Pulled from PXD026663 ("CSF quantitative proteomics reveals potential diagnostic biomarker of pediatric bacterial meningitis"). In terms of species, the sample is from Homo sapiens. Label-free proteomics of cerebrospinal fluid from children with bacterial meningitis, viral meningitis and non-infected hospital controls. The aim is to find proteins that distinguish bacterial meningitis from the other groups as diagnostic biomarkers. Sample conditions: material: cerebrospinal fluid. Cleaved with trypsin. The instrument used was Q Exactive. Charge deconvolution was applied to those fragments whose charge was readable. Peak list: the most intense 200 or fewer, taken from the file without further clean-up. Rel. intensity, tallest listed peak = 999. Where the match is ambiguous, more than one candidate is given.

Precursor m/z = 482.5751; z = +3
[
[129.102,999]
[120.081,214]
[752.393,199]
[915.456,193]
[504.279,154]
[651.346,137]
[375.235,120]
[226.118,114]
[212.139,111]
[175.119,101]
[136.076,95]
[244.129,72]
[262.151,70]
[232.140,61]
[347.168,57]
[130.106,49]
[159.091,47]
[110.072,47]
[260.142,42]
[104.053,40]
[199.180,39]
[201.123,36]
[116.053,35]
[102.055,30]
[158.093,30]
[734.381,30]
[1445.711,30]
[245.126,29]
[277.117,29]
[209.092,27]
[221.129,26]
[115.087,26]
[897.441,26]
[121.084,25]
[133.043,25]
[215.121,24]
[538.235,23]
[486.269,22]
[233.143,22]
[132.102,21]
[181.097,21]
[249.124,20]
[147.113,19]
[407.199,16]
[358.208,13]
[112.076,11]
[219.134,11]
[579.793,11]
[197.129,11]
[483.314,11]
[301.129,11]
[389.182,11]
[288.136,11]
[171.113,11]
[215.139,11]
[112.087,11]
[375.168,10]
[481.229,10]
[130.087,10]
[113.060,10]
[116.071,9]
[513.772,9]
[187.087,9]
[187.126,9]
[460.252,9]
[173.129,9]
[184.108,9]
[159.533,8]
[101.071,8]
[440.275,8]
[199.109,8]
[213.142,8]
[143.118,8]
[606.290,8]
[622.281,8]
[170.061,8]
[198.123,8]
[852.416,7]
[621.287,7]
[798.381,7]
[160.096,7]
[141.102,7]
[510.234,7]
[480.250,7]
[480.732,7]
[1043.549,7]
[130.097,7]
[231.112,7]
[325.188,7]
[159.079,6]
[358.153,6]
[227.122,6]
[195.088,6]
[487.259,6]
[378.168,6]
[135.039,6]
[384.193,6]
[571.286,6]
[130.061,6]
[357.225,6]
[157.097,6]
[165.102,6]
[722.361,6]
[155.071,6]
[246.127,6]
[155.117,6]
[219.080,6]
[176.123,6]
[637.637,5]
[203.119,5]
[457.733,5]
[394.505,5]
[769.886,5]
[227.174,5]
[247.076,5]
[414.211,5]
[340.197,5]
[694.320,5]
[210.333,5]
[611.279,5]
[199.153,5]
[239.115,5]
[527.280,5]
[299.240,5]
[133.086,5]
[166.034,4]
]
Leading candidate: [Carbamidomethyl]-VMDKYTFELSR
Confidence: leaning, 75%
Alternative assignments: none close
Precursor neutral mass: 1444.703 Da
Peak identities: 129.102 (a1); 120.081 (imm. F); 752.393 (y6); 915.456 (y7); 504.279 (y4); 651.346 (y5); 375.235 (y3); 175.119 (y1); 136.076 (imm. Y); 244.129 (y4-NH3^2); 262.151 (y2); 260.142 (a2); 104.053 (imm. M); 201.123 (internal LS); 102.055 (imm. E); 158.093 (y1-NH3); 734.381 (y6-H2O); 1445.711 (parent); 245.126 (y2-NH3); 277.117 (internal FE); 221.129 (internal TF-CO); 897.441 (y7-H2O); 121.084 (imm. F+i); 538.235 (internal MDKY); 486.269 (y4-H2O); 249.124 (internal TF); 358.208 (y3-NH3); 579.793 (y9^2); 389.182 (b6-H2O^2); 288.136 (b2); 112.087 (imm. R-NH3); 375.168 (a3); 513.772 (y8-NH3^2); 173.129 (internal LS-CO); 1043.549 (y8); 231.112 (internal TF-H2O); 378.168 (internal TFE); 357.225 (y3-H2O); 157.097 (b1); 246.127 (y2-NH3+i); 219.080 (internal MD-CO); 176.123 (y1+i); 247.076 (internal MD); 694.320 (b5)